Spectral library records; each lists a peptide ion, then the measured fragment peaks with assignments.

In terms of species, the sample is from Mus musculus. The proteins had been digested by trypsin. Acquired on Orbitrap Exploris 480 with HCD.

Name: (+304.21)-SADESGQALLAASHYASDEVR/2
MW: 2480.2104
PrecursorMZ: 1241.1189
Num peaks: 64
175.120 52 y1
230.172 26
232.178 11
233.182 15
274.189 58 y2
305.215 17 intact tag
392.248 45 b1
403.232 77 y3
451.322 9
463.286 19 b2
518.259 12 y4
530.239 8
578.314 100 b3
605.292 19 y5
676.329 33 y6
679.361 13 a4
707.358 48 b4
766.394 8 a5
794.390 28 b5
839.394 33 y7
851.412 22 b6
868.437 11
951.476 19 a7
976.453 33 y8
979.471 48 b7
1040.509 8
1050.509 61 b8
1063.486 39 y9
1134.523 44 y10
1135.527 51 y10 M+1
1163.595 56 b9
1205.561 59 y11
1206.563 69 y11 M+1
1211.605 9
1223.606 8
1232.615 47 parent-NH3²⁺
1276.678 33 b10
1277.681 33 b10 M+1
1318.646 38 y12
1319.649 53 y12 M+1
1347.716 23 b11
1348.720 25 b11 M+1
1418.755 12 b12
1419.759 17 b12 M+1
1431.729 23 y13
1432.734 42
1502.778 15 y14
1503.773 45
1506.790 12
1631.839 11
1687.854 10 y16
1688.855 31
1774.886 15 y17
1775.885 51
1886.908 13 y18-NH3
1903.928 14 y18
1904.928 66
2019.954 15
2090.991 15
2304.073 14
2308.105 9
2320.102 12
2321.094 42
2327.115 37
Match confidence: 99%

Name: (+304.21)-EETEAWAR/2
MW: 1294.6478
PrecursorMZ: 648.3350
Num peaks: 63
136.076 11
141.103 13
155.155 12
156.078 10
158.093 17 y1-NH3
159.093 60 imm(W)
162.578 10
169.531 10
175.120 86 y1
178.540 9
185.093 15
212.105 11
213.089 15
226.157 28
229.120 10
229.131 19 y2-NH3
230.172 20
232.179 10
233.181 20
246.158 12 y2
279.099 10
305.217 17 intact tag
312.664 11
320.904 10
323.174 12
367.054 11
393.281 20
405.138 10
436.222 27
444.228 17
461.307 15
503.276 48 y4
510.213 26
510.868 16
528.880 29
529.182 10
533.275 50
535.291 17
547.357 31
559.255 14
563.306 13 b2
588.849 16
664.352 17 b3
680.918 10
733.367 22 y6
793.395 27 b4
839.763 10
862.409 21 y7
864.434 44 b5
991.477 10
1008.511 14
1047.339 10
1117.502 13
1120.509 17
1122.513 15
1123.521 34
1133.530 23
1134.528 34
1135.527 89
1138.540 39
1139.541 76
1140.545 89
1141.545 100
Match confidence: 99%

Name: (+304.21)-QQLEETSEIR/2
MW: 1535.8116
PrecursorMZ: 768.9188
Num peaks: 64
158.093 9 y1-NH3
175.120 45 y1
230.172 12
233.182 5
259.094 3
271.178 9 y2-NH3
288.205 60 y2
305.216 8 intact tag
402.235 5
405.280 8 a1
417.248 5 y3
433.276 22 b1
451.323 4
504.281 7 y4
533.339 6 a2
561.335 25 b2
605.329 27 y5
646.424 4 a3
674.420 15 b3
720.381 9
734.372 21 y6
759.912 4 parent-H2O²⁺
760.408 12 parent-NH3²⁺
803.464 20 b4
863.415 9 y7
932.509 18 b5
976.501 15 y8
1033.557 7 b6
1086.547 5 y9-H2O
1087.535 5 y9-NH3
1102.577 4 b7-H2O
1104.559 18 y9
1120.588 4 b7
1215.596 5
1221.639 4 a8
1231.619 6 b8-H2O
1232.617 12
1249.633 13 b8
1278.614 4
1290.635 3
1304.653 7
1305.659 9
1307.662 9
1316.660 3
1332.667 3
1336.681 3
1337.683 3
1357.676 4
1358.670 16
1359.668 19
1362.680 10
1363.684 13
1364.687 18
1374.693 14
1375.692 76
1376.693 100
1379.702 49
1380.704 70
1381.709 89
1382.710 100
1403.687 5
1405.690 5
1408.700 5
1410.707 6
Match confidence: 99%